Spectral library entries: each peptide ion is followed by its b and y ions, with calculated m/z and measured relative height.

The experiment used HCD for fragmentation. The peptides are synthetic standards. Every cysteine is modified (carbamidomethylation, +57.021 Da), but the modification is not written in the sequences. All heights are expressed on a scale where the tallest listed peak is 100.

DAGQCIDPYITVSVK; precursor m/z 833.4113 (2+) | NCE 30
147.113 9 y1
187.071 36 b2
244.093 12 b3
246.181 4 y2
333.213 26 y3
372.151 25 b4
432.282 13 y4
532.182 20 b5
533.329 39 y5
645.266 9 b6
646.413 11 y6
647.839 4 y11^2+
760.293 5 b7
809.477 4 y7
906.529 100 y8
1020.409 2 b9
1021.556 88 y9
1133.493 3 b10
1134.641 37 y10
1294.671 51 y11

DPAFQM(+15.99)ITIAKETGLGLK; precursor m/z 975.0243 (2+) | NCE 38
147.113 18 y1
213.087 47 b2
260.197 6 y2
284.124 100 b3
317.218 21 y3
430.302 7 y4
431.193 22 b4
487.324 19 y5
559.251 18 b5
565.843 2 y11^2+
588.372 29 y6
706.286 12 b6
717.414 19 y7
819.371 3 b7
845.509 19 y8
916.546 33 y9
1029.630 14 y10
1130.678 27 y11
1243.762 11 y12
1390.797 2 y13

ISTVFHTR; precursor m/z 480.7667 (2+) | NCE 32
175.119 32 y1
201.123 32 b2
276.167 16 y2
280.651 11 y4^2+
330.185 12 y5^2+
413.226 30 y3
424.225 22 y7^2+
560.294 100 y4
659.362 37 y5
760.410 72 y6
847.442 90 y7

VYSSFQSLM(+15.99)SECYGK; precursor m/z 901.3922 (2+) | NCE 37
147.113 16 y1
204.134 64 y2
263.139 89 b2
350.171 19 b3
367.198 63 y3
527.228 100 y4
656.271 31 y5
743.303 77 y6
890.338 33 y7
1003.422 14 y8
1090.454 40 y9
1218.513 9 y10
1365.581 7 y11
1539.645 2 y13